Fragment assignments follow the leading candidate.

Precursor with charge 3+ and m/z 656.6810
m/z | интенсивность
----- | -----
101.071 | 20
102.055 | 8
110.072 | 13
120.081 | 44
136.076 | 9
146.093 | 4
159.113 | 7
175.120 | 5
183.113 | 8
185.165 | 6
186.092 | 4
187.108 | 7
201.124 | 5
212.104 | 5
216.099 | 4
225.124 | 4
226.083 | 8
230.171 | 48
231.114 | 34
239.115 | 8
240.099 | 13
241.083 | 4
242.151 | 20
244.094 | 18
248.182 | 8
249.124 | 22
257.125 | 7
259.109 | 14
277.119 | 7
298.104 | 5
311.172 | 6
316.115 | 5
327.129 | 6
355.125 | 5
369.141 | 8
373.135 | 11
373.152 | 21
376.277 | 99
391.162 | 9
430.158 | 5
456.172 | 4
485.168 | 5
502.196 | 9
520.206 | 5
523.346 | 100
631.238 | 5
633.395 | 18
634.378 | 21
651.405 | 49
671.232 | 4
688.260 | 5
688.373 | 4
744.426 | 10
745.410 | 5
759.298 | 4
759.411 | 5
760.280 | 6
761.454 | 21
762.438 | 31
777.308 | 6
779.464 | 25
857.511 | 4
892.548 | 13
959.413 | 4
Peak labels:
mz,ion
376.277,y1 +K[TMT6plex]
523.346,y2 +F
651.405,y3 +Q
779.464,y4 +Q
892.548,y5 +L
277.119,b2 +EF
391.162,b3 +N
520.206,b4 +E
777.308,b7 +EGA
633.395,y3-H2O
634.378,y3-NH3
761.454,y4-H2O
762.438,y4-NH3
259.109,b2-H2O
373.152,b3-H2O
502.196,b4-H2O
631.238,b5-H2O
688.260,b6-H2O
759.298,b7-H2O
760.280,b7-NH3
959.413,b9-H2O
102.055,a1
249.124,a2
159.113,internal SV-CO
183.113,internal LS-H2O
187.108,internal SV
201.124,internal LS
216.099,internal NE-CO
226.083,internal NE-H2O
242.151,internal LQ
244.094,internal NE
257.125,internal QQ
298.104,internal EEG-H2O
316.115,internal EEG
355.125,internal NEE-H2O
373.135,internal NEE
430.158,internal NEEG
101.071,Imm-Q
120.081,Imm-F
230.171,intact tag
Leading candidate: EFNEEGALSVLQQFK[TMT6plex]
P(correct): 99%
Runners-up: -
Calculated monoisotopic mass: 1967.0203 Da
Explained intensity: 80%
Cleavages seen: 9 of 14
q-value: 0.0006
Organism: Homo sapiens
Observed mass: 1967.021 Da
Stretches of unproven order: E1-F2, E5-A7, L8-V10

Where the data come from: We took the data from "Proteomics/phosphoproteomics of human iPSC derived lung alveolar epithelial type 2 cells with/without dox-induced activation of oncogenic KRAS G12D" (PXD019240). The sample was sourced from Homo sapiens. Recorded for this sample: strain: iPSC line with NKX2-1 GFP and SFTPC tdTomato reporters; material: iPSC-derived alveolar epithelial type 2 cells; genotype: doxycycline-inducible KRAS G12D in AAVS1; extract: whole proteome; tmt mix: doxycycline vs vehicle. Protease used: trypsin. Instrument: Q Exactive HF-X. Fragment peaks have been charge-reduced to 1+ wherever their charge could be determined.